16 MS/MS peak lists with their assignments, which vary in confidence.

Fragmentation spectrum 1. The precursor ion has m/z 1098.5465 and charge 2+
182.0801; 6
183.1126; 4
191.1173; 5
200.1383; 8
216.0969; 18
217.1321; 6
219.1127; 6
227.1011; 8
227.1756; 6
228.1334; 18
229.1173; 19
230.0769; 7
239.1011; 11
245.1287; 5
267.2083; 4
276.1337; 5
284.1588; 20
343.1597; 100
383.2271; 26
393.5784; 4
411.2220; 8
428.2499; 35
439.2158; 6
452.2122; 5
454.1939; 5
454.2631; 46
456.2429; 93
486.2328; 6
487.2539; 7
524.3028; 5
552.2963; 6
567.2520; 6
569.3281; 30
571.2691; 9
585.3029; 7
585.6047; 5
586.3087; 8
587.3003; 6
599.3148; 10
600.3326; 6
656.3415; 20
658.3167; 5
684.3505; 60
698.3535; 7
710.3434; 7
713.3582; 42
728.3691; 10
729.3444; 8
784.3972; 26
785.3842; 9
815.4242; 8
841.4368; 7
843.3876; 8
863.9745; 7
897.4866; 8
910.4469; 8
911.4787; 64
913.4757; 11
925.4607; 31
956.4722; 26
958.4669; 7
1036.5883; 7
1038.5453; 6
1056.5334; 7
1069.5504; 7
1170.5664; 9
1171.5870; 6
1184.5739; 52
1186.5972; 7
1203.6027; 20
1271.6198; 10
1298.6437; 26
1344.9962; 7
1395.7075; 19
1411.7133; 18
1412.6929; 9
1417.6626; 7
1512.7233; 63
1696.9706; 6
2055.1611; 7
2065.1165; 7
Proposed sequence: IDNLIDPGSPFLELSQFAGY, probability 90%
Formula: C102H150N22O32
Theoretical neutral mass: 2195.0787 Da
Share of listed intensity explained: 42%
Source protein: Methylcrotonoyl-CoA carboxylase beta chain, mitochondrial (MCCC2, Q9HCC0)
Protein positions: 87-106
Measured neutral mass: 2195.078 Da
Cleavage: one end was not made by the enzyme
Ion assignments: y1 = 182.0801, y2 = 239.1011, y7 = 785.3842, y11 = 1271.6198, y14 = 1512.7233, b2 = 229.1173, b3 = 343.1597, b4 = 456.2429, b5 = 569.3281, b6 = 684.3505, b9 = 925.4607, b13 = 1411.7133, b4-NH3 = 439.2158, b5-NH3 = 552.2963, a4 = 428.2499, int(FAG) = 276.1337, int(PGSPF) = 486.2328, int(PFLE) = 487.2539, int(PGSPFL) = 599.3148, int(PFLEL) = 600.3326

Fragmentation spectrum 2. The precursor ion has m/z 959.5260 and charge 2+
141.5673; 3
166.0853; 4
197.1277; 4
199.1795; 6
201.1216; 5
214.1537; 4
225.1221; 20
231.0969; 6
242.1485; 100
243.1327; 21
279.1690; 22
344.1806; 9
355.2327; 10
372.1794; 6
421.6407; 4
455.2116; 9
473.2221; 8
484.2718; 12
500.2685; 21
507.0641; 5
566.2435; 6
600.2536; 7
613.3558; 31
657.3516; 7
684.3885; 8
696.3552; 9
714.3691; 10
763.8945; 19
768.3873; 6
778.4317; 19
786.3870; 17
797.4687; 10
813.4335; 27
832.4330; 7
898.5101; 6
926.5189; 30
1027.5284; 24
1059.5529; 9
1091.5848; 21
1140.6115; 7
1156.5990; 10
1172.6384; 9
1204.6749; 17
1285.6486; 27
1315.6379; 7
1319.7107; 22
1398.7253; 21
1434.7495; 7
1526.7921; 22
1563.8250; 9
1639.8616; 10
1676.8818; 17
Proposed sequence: LQLETEIEALKEELLF, probability 99%
Formula: C88H144N18O29
Theoretical neutral mass: 1917.0347 Da
Share of listed intensity explained: 58%
Source protein: Keratin, type I cytoskeletal 18 (KRT18, P05783)
Protein positions: 197-212
Measured neutral mass: 1917.037 Da
Cleavage: one end was not made by the enzyme
Ion assignments: y1 = 166.0853, y2 = 279.1690, y6 = 778.4317, y9 = 1091.5848, y10 = 1204.6749, y12 = 1434.7495, y13 = 1563.8250, y14 = 1676.8818, b2 = 242.1485, b3 = 355.2327, b4 = 484.2718, b6 = 714.3691, b9 = 1027.5284, b10 = 1140.6115, b13 = 1526.7921, b13++ = 763.8945, b14 = 1639.8616, b2-NH3 = 225.1221, b6-H2O = 696.3552, a2 = 214.1537, int(ET) = 231.0969, int(LE) = 243.1327, int(LET) = 344.1806, int(LETE) = 473.2221, int(LKEE) = 500.2685

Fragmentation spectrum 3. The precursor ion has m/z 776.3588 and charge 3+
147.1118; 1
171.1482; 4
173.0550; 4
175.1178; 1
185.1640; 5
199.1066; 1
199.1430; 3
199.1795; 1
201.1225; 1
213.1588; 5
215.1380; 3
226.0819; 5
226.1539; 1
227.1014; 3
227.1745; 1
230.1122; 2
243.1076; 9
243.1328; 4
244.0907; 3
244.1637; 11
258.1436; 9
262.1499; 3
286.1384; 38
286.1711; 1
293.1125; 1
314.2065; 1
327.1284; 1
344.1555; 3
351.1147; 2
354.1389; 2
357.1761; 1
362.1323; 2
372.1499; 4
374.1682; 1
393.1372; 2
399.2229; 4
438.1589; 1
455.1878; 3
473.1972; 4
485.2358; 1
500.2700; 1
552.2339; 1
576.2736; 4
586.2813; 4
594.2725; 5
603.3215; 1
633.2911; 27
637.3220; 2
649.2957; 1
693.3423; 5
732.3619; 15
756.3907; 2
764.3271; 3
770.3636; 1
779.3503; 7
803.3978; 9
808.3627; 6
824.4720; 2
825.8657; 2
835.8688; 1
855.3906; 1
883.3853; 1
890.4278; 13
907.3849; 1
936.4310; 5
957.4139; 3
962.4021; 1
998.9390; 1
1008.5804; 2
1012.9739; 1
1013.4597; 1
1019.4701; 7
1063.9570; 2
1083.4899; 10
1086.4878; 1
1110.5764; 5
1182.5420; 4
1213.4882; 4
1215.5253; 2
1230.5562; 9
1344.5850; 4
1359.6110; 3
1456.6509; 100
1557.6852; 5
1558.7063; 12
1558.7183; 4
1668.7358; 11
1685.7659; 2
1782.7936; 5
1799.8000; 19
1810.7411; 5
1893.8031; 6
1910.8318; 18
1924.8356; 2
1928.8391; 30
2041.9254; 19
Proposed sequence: DGLLENQTPEFFQDVC(cys)KPK, probability 90%
Formula: C101H155N25O34S2
Theoretical neutral mass: 2326.0610 Da
Share of listed intensity explained: 66%
Source protein: Fatty acid synthase (FASN, P49327)
Protein positions: 1977-1995
Measured neutral mass: 2326.055 Da
Ion assignments: y1 = 147.1118, y2 = 244.1637, y4 = 594.2725, y5 = 693.3423, y6 = 808.3627, y7 = 936.4310, y8 = 1083.4899, y9 = 1230.5562, y10 = 1359.6110, y11 = 1456.6509, y12 = 1557.6852, y12++ = 779.3503, y13 = 1685.7659, y14 = 1799.8000, y15 = 1928.8391, y16 = 2041.9254, b2 = 173.0550, b3 = 286.1384, b4 = 399.2229, b7 = 770.3636, y2-H2O = 226.1539, y13-NH3 = 1668.7358, y14-NH3 = 1782.7936, y15-H2O = 1910.8318, a3 = 258.1436, int(TP) = 199.1066, int(LL-CO) = 199.1795, int(LE-CO) = 215.1380, int(EN-H2O) = 226.0819, int(PE) = 227.1014, int(LL) = 227.1745, int(QT) = 230.1122, int(NQ) = 243.1076, int(LE) = 243.1328, int(EN) = 244.0907, int(NQT) = 344.1555, int(C(cys)K) = 351.1147, int(ENQ-H2O) = 354.1389, int(LEN) = 357.1761, int(ENQ) = 372.1499, int(PEF) = 374.1682, int(ENQT) = 473.1972, int(LENQ) = 485.2358, int(PEFFQ) = 649.2957

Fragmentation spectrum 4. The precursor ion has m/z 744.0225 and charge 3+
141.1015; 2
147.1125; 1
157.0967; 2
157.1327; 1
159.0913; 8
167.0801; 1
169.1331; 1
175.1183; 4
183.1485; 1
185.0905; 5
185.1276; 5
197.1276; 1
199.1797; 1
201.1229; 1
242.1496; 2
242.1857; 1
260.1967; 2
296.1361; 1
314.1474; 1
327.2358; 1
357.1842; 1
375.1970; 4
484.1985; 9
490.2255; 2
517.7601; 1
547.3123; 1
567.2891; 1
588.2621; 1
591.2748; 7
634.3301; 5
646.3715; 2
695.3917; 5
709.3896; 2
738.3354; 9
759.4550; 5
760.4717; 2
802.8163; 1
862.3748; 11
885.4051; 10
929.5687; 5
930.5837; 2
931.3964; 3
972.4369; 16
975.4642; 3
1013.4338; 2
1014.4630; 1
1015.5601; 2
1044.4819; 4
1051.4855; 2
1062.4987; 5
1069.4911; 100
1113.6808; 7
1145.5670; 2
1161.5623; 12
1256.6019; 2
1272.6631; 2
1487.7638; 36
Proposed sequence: KPVTDC(cys)VISVPSFFTDAER, probability 75%
Measured neutral mass: 2229.046 Da
Ion assignments: y1 = 175.1183, y3 = 375.1970, y4 = 490.2255, y5 = 591.2748, y5++ = 296.1361, y6 = 738.3354, y7 = 885.4051, y8 = 972.4369, y9 = 1069.4911, y18++ = 1051.4855, b7 = 862.3748, b8 = 975.4642, b9 = 1062.4987, b10 = 1161.5623, y3-H2O = 357.1842, b9-H2O = 1044.4819, int(PS-CO) = 157.0967, int(PS-H2O) = 167.0801, int(PV-CO) = 169.1331, int(PS) = 185.0905, int(PV) = 197.1276, int(VT) = 201.1229

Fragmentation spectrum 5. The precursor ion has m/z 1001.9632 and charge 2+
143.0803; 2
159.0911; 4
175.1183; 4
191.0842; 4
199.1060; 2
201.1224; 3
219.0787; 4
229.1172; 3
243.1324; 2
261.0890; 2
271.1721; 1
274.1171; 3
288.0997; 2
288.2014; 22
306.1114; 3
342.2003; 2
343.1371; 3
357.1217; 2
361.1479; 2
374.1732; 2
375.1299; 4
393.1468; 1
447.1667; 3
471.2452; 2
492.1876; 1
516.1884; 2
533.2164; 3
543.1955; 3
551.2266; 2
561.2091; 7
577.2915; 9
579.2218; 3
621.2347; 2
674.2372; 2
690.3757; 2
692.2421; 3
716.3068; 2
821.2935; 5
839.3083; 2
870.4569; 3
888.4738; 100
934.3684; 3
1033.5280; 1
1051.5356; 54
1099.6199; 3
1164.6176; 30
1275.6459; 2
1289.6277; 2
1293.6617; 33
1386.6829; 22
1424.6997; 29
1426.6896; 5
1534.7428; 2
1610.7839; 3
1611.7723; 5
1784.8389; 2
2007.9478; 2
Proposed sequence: SMSSWMELYPTISSDIR, probability 99%
Formula: C87H135N21O29S2
Theoretical neutral mass: 2001.9176 Da
Share of listed intensity explained: 86%
Source protein: Pre-mRNA-processing factor 40 homolog A (PRPF40A, O75400)
Protein positions: 629-645
Measured neutral mass: 2001.912 Da
Cleavage: one end was not made by the enzyme
Ion assignments: y1 = 175.1183, y2 = 288.2014, y5 = 577.2915, y6 = 690.3757, y8 = 888.4738, y9 = 1051.5356, y10 = 1164.6176, y11 = 1293.6617, y12 = 1424.6997, y13 = 1610.7839, y15 = 1784.8389, b2 = 219.0787, b3 = 306.1114, b4 = 393.1468, b5 = 579.2218, b7 = 839.3083, y2-NH3 = 271.1721, y8-H2O = 870.4569, y9-H2O = 1033.5280, y11-H2O = 1275.6459, b3-H2O = 288.0997, b4-H2O = 375.1299, b5-H2O = 561.2091, b6-H2O = 692.2421, b7-H2O = 821.2935, b8-H2O = 934.3684, a2 = 191.0842, a5 = 551.2266, int(PT) = 199.1060, int(IS) = 201.1224, int(DI) = 229.1172, int(EL) = 243.1324, int(ME) = 261.0890, int(SW) = 274.1171, int(SSW-H2O) = 343.1371, int(SSW) = 361.1479, int(MEL) = 374.1732, int(WME) = 447.1667, int(MSSW) = 492.1876, imm. W = 159.0911

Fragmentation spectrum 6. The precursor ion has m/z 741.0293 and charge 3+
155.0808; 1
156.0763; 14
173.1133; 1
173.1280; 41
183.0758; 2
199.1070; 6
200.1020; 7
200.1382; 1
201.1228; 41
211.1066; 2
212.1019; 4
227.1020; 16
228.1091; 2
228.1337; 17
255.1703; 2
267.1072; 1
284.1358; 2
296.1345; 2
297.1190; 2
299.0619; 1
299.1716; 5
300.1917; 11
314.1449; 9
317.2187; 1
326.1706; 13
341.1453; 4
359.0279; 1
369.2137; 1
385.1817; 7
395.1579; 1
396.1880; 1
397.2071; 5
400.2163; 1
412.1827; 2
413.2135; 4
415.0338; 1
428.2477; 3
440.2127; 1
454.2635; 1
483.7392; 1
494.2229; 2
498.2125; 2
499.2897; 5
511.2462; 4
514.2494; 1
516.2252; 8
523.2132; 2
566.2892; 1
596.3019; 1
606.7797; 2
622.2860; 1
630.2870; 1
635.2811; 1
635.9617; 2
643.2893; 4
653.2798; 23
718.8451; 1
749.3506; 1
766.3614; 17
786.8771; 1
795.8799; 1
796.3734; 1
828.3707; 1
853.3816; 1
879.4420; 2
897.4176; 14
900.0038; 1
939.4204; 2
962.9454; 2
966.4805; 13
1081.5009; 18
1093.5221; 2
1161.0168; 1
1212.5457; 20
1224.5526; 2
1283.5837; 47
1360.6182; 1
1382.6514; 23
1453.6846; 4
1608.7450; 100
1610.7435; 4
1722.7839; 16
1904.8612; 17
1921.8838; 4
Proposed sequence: SLVQANPEVAMDSIIHMTQH, probability 99%
Formula: C94H153N27O31S2
Theoretical neutral mass: 2220.0667 Da
Share of listed intensity explained: 89%
Source protein: Acetyl-CoA carboxylase 1 (ACACA, Q13085)
Protein positions: 2306-2325
Measured neutral mass: 2220.066 Da
Cleavage: one end was not made by the enzyme
Ion assignments: y1 = 156.0763, y2 = 284.1358, y3 = 385.1817, y4 = 516.2252, y5 = 653.2798, y6 = 766.3614, y7 = 879.4420, y8 = 966.4805, y8++ = 483.7392, y9 = 1081.5009, y10 = 1212.5457, y10++ = 606.7797, y11 = 1283.5837, y12 = 1382.6514, y14 = 1608.7450, y15 = 1722.7839, y16++ = 897.4176, y17 = 1921.8838, b2 = 201.1228, b3 = 300.1917, b4 = 428.2477, b5 = 499.2897, y2-NH3 = 267.1072, y4-H2O = 498.2125, y14-H2O++ = 795.8799, y14-NH3++ = 796.3734, y15-NH3++ = 853.3816, y17-NH3 = 1904.8612, b6-NH3 = 596.3019, a2 = 173.1280, int(PE-CO) = 199.1070, int(QA) = 200.1020, int(VQ-CO) = 200.1382, int(NP) = 212.1019, int(PE) = 227.1020, int(VQ) = 228.1337, int(VQA) = 299.1716, int(QAN) = 314.1449, int(PEV) = 326.1706, int(NPE) = 341.1453, int(PEVA) = 397.2071, int(ANPE) = 412.1827, int(VQAN) = 413.2135, int(NPEV) = 440.2127

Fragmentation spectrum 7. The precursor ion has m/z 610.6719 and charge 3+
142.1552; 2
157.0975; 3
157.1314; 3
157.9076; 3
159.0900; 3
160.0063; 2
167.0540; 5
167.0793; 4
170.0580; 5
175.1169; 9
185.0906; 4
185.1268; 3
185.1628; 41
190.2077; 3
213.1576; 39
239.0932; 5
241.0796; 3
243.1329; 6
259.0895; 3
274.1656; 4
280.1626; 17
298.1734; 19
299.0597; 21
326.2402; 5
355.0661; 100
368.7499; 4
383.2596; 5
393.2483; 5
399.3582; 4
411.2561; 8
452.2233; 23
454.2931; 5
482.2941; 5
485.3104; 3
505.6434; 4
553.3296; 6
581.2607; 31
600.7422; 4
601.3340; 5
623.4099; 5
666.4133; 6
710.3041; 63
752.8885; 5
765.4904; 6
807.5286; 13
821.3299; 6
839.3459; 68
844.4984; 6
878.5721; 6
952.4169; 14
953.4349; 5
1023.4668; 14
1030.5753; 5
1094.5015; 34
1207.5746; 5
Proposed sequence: LVLPSLLAALEEESW(kyn)R, probability 90%
Formula: C83H136N20O26
Theoretical neutral mass: 1828.9935 Da
Share of listed intensity explained: 68%
Source protein: Stalled ribosome sensor GCN1 (GCN1, Q92616)
Protein positions: 1497-1512
Measured neutral mass: 1828.994 Da
Ion assignments: y1 = 175.1169, y3 = 452.2233, y4 = 581.2607, y5 = 710.3041, y6 = 839.3459, y7 = 952.4169, y8 = 1023.4668, y9 = 1094.5015, y10 = 1207.5746, y13++ = 752.8885, b2 = 213.1576, b3 = 326.2402, b6 = 623.4099, b8 = 807.5286, b9 = 878.5721, y6-H2O = 821.3299, a2 = 185.1628, int(PS-CO) = 157.0975, int(LA-CO) = 157.1314, int(PS-H2O) = 167.0793, int(PS) = 185.0906, int(LA) = 185.1268, int(EE-H2O) = 241.0796, int(LE) = 243.1329, int(EE) = 259.0895, int(LPS-H2O) = 280.1626, int(LPS) = 298.1734, int(LPSL) = 411.2561, int(PSLLA) = 482.2941, int(PSLLAA) = 553.3296, imm. W = 159.0900

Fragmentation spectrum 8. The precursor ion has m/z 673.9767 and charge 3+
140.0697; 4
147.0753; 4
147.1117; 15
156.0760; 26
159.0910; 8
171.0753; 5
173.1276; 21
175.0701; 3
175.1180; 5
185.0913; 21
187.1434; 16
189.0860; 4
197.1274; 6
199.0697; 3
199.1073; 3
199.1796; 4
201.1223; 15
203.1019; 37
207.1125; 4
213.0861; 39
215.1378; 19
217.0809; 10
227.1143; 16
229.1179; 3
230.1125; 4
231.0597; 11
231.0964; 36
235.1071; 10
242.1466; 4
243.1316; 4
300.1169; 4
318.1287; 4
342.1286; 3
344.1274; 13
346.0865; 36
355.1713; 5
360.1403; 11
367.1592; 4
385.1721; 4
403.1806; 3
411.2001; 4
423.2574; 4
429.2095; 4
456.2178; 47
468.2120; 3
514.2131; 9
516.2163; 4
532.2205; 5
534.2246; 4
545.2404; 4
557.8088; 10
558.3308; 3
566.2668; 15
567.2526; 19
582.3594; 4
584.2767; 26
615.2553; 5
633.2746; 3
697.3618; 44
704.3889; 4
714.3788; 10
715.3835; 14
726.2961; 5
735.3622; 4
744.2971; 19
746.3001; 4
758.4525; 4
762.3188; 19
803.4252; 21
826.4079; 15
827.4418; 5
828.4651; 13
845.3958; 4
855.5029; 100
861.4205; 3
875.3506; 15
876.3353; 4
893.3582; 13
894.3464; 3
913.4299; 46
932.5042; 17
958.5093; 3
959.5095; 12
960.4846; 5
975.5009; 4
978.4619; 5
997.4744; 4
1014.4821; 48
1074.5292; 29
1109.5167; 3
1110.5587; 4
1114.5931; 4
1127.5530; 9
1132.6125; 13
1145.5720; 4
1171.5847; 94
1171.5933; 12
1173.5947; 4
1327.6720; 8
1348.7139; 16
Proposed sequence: TEETATEMLTSELQTQAH, probability 99%
Formula: C82H134N22O35S
Theoretical neutral mass: 2018.9103 Da
Share of listed intensity explained: 49%
Source protein: A-kinase anchor protein 12 (AKAP12, Q02952)
Protein positions: 1564-1581
Measured neutral mass: 2018.908 Da
Cleavage: one end was not made by the enzyme
Ion assignments: y1 = 156.0760, y2 = 227.1143, y3 = 355.1713, y4 = 456.2178, y5 = 584.2767, y6 = 697.3618, y7 = 826.4079, y8 = 913.4299, y9 = 1014.4821, y10 = 1127.5530, b2 = 231.0964, b3 = 360.1403, b5 = 532.2205, b6 = 633.2746, b7 = 762.3188, b8 = 893.3582, y5-H2O = 566.2668, y5-NH3 = 567.2526, y9-NH3 = 997.4744, y10-NH3 = 1110.5587, b2-H2O = 213.0861, b3-H2O = 342.1286, b5-H2O = 514.2131, b6-H2O = 615.2553, b7-H2O = 744.2971, b8-H2O = 875.3506, a2 = 203.1019, int(TS-H2O) = 171.0753, int(LT-CO) = 187.1434, int(TS) = 189.0860, int(LT-H2O) = 197.1274, int(SE-H2O) = 199.0697, int(LT) = 215.1378, int(SE) = 217.0809, int(QT) = 230.1125, int(EL) = 243.1316, int(TSE-H2O) = 300.1169, int(TSE) = 318.1287, int(ETAT) = 403.1806, int(QTQA) = 429.2095

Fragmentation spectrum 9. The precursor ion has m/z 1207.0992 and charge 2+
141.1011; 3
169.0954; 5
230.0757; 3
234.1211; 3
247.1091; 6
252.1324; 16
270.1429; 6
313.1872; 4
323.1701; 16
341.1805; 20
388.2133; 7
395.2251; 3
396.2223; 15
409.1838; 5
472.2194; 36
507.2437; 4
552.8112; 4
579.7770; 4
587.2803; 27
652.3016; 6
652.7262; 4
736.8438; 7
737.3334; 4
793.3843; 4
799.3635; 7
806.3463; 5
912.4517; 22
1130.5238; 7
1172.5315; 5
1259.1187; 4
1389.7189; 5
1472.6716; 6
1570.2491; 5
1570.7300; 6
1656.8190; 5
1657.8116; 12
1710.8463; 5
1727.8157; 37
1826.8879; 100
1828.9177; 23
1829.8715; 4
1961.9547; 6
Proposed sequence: HSQDLAFLSMLNDIAAVPATAMP, probability 90%
Formula: C106H169N27O33S2
Theoretical neutral mass: 2412.1818 Da
Share of listed intensity explained: 68%
Source protein: Fatty acid synthase (FASN, P49327)
Protein positions: 444-466
Measured neutral mass: 2412.184 Da
Cleavage: one end was not made by the enzyme
Ion assignments: y2 = 247.1091, y6 = 587.2803, b6 = 652.3016, b7 = 799.3635, b8 = 912.4517, b10 = 1130.5238, b13 = 1472.6716, b13++ = 736.8438, b14++ = 793.3843, b15 = 1656.8190, b16 = 1727.8157, b17 = 1826.8879, y5-H2O = 472.2194, int(PA-CO) = 141.1011, int(PA) = 169.0954, int(ND) = 230.0757, int(PAT-H2O) = 252.1324, int(PAT) = 270.1429, int(PATA) = 341.1805

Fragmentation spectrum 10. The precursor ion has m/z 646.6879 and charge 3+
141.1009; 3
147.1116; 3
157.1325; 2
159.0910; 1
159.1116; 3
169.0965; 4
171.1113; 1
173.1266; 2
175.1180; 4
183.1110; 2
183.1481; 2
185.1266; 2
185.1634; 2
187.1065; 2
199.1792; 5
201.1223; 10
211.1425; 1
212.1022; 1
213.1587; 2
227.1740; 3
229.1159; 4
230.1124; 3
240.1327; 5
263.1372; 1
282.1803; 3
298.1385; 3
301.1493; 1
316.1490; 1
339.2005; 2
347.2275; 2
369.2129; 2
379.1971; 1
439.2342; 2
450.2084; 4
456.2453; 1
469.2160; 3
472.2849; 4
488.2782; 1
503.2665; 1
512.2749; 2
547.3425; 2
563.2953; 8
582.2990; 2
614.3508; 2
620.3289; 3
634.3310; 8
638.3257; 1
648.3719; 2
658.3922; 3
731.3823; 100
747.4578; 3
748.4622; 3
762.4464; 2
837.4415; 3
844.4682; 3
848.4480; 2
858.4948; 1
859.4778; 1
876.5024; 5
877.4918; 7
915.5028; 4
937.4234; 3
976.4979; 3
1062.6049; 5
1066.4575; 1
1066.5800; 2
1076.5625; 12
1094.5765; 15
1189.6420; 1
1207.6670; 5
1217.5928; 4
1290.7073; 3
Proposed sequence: EKPTPIQTQAIPAIMSGR, probability 90%
Formula: C84H144N24O26S
Theoretical neutral mass: 1937.0404 Da
Share of listed intensity explained: 62%
Source protein: Probable ATP-dependent RNA helicase DDX46 (DDX46, Q7L014)
Protein positions: 393-410
Measured neutral mass: 1937.042 Da
Cleavage: one end was not made by the enzyme
Ion assignments: y1 = 175.1180, y4 = 450.2084, y5 = 563.2953, y6 = 634.3310, y7 = 731.3823, y8 = 844.4682, y9 = 915.5028, b4 = 456.2453, b9++ = 512.2749, b10 = 1094.5765, b11 = 1207.6670, b2-H2O = 240.1327, b3-H2O++ = 169.0965, b6-H2O = 648.3719, b9-H2O++ = 503.2665, b10-H2O = 1076.5625, b11-H2O = 1189.6420, a10 = 1066.5800, int(AI-CO) = 157.1325, int(PI-CO) = 183.1481, int(AI) = 185.1266, int(PI) = 211.1425, int(QT-H2O) = 212.1022, int(QT) = 230.1124, int(AIP) = 282.1803, int(TQA) = 301.1493, int(PIQ) = 339.2005

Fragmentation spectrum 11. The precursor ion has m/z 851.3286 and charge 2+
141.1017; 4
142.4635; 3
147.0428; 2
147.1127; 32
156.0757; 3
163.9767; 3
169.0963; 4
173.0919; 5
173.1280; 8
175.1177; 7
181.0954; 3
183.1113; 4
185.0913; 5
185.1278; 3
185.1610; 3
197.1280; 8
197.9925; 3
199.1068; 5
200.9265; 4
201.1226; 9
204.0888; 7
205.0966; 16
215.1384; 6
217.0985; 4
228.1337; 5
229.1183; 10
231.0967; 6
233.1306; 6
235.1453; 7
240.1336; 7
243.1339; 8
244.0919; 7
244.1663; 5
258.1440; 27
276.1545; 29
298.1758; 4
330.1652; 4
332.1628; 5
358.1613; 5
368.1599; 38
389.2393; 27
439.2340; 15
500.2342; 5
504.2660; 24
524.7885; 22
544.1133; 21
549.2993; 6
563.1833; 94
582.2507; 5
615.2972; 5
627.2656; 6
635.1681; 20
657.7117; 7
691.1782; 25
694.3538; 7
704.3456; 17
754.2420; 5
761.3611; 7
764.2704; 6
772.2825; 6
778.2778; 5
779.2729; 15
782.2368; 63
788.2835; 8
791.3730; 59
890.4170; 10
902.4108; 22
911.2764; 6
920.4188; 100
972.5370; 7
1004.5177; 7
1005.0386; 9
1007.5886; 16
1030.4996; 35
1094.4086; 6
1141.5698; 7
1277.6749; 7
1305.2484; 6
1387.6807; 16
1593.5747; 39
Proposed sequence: FGYVDFESAEDLEK with an iron(III) ion in place of three protons (+52.911 Da); the site is not settled, probability 90%
Source protein: Nucleolin (NCL, P19338)
Protein positions: 349-362
Measured neutral mass: 1700.643 Da
Ion assignments: y1 = 147.1127, y2 = 276.1545, y3 = 389.2393, y4 = 504.2660, y6 = 704.3456, y7 = 791.3730, y8 = 920.4188, b2 = 205.0966, b3 = 368.1599, b5 = 635.1681, b6 = 782.2368, b7 = 911.2764, y2-H2O = 258.1440, y5-H2O = 615.2972, y8-H2O = 902.4108, a6 = 754.2420, int(DL-CO) = 201.1226, int(LE-CO) = 215.1384, int(DL) = 229.1183, int(LE) = 243.1339, int(EDL) = 358.1613

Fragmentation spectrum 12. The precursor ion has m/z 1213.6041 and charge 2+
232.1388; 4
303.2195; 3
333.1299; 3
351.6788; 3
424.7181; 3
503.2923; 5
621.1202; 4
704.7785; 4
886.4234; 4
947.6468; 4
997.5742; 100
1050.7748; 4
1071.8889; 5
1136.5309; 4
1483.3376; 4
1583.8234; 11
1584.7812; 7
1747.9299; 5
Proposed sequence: FAGYQLYDNEEVPGGGIITGIGR, probability 60%
Measured neutral mass: 2425.194 Da
Ion assignments: y2 = 232.1388, y5 = 503.2923, y11 = 997.5742, y16 = 1583.8234

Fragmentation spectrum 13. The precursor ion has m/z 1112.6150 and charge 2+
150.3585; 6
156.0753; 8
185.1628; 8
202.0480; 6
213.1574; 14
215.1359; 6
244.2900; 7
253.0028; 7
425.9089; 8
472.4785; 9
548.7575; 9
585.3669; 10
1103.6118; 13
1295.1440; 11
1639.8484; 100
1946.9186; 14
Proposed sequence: VLLTGTPLQNTVEELFSLLH, probability 60%
Measured neutral mass: 2223.215 Da
Ion assignments: y1 = 156.0753, y14 = 1639.8484, b2 = 213.1574, b6 = 585.3669, a2 = 185.1628, parent-H2O++ = 1103.6118

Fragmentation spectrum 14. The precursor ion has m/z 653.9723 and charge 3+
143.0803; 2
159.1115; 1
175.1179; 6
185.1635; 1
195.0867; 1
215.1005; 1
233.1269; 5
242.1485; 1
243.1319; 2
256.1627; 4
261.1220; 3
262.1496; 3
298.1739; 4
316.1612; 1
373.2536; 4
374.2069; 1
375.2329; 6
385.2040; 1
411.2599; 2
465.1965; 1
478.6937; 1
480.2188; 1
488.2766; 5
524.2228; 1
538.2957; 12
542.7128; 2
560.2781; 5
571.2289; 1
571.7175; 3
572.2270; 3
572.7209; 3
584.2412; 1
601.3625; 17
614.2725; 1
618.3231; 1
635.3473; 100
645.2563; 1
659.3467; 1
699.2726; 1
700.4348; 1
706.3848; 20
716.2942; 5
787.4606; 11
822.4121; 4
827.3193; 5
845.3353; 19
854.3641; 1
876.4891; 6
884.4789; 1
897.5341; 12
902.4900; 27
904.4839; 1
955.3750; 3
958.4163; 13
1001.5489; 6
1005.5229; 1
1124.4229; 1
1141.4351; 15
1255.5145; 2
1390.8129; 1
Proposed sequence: AALELFEQEGLAPYLSR, carrying an iron(III) ion in place of three protons (+52.911 Da) at an undetermined site, probability 90%
Source protein: Bifunctional ligase/repressor BirA (birA, P06709)
Protein positions: 248-264
Measured neutral mass: 1958.895 Da
Ion assignments: y1 = 175.1179, y2 = 262.1496, y3 = 375.2329, y4 = 538.2957, y5 = 635.3473, y6 = 706.3848, y8 = 876.4891, y9 = 1005.5229, b2 = 143.0803, b3 = 256.1627, b4 = 385.2040, b7 = 827.3193, b8 = 955.3750, b10 = 1141.4351, y5-NH3 = 618.3231, int(PY-CO) = 233.1269, int(GLA) = 242.1485, int(LE) = 243.1319, int(PY) = 261.1220, int(PYL) = 374.2069

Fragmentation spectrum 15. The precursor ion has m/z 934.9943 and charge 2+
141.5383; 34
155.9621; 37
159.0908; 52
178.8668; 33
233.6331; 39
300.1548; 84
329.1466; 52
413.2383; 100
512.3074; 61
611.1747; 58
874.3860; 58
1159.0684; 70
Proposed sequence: GEILVIIEKPEEQWW, probability 80%
Measured neutral mass: 1867.974 Da
Ion assignments: y6 = 874.3860, b3 = 300.1548, b4 = 413.2383, b5 = 512.3074, imm. W = 159.0908

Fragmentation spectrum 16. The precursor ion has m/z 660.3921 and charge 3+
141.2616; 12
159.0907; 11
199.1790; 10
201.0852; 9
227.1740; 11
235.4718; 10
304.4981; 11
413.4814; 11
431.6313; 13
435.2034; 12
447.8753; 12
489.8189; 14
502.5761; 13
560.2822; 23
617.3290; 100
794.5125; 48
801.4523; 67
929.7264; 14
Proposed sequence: ILQQLVVLAAEALPMLEK, probability 60%
Measured neutral mass: 1978.154 Da
Ion assignments: y5 = 617.3290, y7 = 801.4523, b2 = 227.1740, b7 = 794.5125, a2 = 199.1790, int(AE) = 201.0852

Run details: The sample originates from Homo sapiens. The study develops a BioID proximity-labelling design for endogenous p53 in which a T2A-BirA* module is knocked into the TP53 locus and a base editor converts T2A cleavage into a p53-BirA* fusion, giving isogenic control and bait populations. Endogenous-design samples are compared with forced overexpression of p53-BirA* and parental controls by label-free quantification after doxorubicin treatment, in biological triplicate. Digested with trypsin. Instrument of acquisition: Q Exactive. Charge deconvolution was applied to those fragments whose charge was readable.